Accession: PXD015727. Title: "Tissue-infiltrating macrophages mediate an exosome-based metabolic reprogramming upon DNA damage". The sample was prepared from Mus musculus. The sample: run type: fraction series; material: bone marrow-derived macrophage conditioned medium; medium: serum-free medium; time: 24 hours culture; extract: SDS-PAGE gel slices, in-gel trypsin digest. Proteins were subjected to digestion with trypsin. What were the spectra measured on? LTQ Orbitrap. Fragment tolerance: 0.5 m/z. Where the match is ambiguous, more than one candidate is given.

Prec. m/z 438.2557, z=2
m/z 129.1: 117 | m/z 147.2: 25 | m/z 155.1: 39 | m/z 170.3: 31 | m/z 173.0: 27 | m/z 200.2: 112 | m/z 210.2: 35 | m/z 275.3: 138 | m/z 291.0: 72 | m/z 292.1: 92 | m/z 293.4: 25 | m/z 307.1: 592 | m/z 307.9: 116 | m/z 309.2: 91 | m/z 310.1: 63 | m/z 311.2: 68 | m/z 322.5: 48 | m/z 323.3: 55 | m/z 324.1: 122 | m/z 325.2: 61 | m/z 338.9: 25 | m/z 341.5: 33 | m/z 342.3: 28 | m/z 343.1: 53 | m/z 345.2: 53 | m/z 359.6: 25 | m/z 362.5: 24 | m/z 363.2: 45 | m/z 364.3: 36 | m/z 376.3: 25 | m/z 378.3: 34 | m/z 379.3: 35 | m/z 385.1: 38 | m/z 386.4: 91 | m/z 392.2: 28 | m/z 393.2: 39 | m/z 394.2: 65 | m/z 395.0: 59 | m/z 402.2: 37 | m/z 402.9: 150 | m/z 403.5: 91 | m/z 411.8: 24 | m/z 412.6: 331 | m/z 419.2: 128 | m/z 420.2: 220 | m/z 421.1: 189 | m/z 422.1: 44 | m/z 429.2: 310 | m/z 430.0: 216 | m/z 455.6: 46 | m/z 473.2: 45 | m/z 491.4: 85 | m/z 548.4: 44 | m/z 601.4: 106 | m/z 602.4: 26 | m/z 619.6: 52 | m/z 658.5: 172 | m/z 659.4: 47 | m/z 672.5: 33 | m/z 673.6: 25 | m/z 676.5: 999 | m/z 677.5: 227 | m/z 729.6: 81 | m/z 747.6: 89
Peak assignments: y1 +K = 147.2; y3 +AG = 275.3; y5 +SE = 491.4; y7 +GK = 676.5; y8++ +K = 402.9; b2 +AK = 200.2; b6 = 601.4; b7 +A = 672.5; b8 +G = 729.6; y4-H2O = 386.4; y7-H2O = 658.5; parent-H2O++ = 429.2; y7 M+1 = 677.5
Rank 1: AKGKSEAGK (good, 90%)
Mods: none
Chemical formula: C36H66N12O13
Theoretical neutral mass: 874.4872 Da
Error: +11.0 ppm
Matched intensity: 39%
Neutral mass: 874.497 Da